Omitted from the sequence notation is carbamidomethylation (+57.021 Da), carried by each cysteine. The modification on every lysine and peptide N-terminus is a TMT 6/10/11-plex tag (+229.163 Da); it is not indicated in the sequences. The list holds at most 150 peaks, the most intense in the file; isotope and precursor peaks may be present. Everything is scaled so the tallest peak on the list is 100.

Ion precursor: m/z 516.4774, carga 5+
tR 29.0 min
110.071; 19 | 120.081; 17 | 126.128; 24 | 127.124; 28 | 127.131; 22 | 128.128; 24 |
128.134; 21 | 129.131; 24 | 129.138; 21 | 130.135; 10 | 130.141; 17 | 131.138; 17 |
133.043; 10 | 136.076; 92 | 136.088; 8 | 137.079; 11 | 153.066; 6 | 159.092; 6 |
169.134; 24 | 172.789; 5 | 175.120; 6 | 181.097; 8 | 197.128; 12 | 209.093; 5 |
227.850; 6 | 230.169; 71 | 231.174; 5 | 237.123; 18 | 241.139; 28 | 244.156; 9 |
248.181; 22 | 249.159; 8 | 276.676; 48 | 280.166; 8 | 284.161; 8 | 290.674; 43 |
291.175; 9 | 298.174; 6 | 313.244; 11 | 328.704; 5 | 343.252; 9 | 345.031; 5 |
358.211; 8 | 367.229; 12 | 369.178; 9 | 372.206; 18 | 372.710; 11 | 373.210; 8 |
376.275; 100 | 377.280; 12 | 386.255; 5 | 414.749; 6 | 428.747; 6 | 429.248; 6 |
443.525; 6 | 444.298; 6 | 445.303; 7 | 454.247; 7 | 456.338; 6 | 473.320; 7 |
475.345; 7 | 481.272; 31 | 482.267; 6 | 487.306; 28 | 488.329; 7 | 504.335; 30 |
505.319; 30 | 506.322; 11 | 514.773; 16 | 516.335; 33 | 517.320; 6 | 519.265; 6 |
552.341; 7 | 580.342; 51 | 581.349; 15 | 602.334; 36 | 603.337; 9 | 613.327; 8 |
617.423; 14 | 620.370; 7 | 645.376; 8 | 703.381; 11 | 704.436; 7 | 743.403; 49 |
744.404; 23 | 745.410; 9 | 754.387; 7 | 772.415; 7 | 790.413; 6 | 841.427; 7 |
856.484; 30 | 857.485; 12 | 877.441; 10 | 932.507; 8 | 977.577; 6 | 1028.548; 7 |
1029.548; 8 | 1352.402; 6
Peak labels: 376.275 (y1+ +K); 505.319 (y2+ +E); 602.334 (y3+ +N[-17.0265]); 703.381 (y4+ +T); 790.413 (y5+ +S); 877.441 (y6+ +S); 367.229 (b1+ +H); 481.272 (b2+ +N); 241.139 (b2++); 580.342 (b3+ +V); 290.674 (b3++); 743.403 (b4+ +Y); 372.206 (b4++); 856.484 (b5+ +I); 428.747 (b5++); 487.306 (y2-H2O+); 244.156 (y2-H2O++); 552.341 (a3+); 169.134 (int PV-CO); 197.128 (int PV); 280.166 (int TPV-H2O); 284.161 (int PVS); 298.174 (int TPV); 110.071 (immonium H); 136.076 (immonium Y); 230.169 (whole tag); 126.128 (reporter ion); 127.124 (reporter ion); 127.131 (reporter ion); 128.128 (reporter ion); 128.134 (reporter ion); 129.131 (reporter ion); 129.138 (reporter ion); 130.135 (reporter ion); 130.141 (reporter ion); 131.138 (reporter ion); 137.079 (immonium Y isotope); 231.174 (whole tag isotope); 291.175 (b3++ isotope); 372.710 (b4++ isotope); 373.210 (b4++ 2nd isotope); 377.280 (y1+ isotope); 429.248 (b5++ isotope); 506.322 (y2+ isotope); 581.349 (b3+ isotope); 603.337 (y3+ isotope); 744.404 (b4+ isotope); 745.410 (b4+ 2nd isotope); 857.485 (b5+ isotope)
Sequences that fit:
- HNVYINGITYTPVSSTN[-17.0265]EK (75%)
Neutral mass: 2577.351 Da

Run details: The material is from Homo sapiens. Sample details: material: vitreous humor. The digesting enzyme was trypsin. Instrument: Orbitrap Exploris 480 (fragmentation by HCD).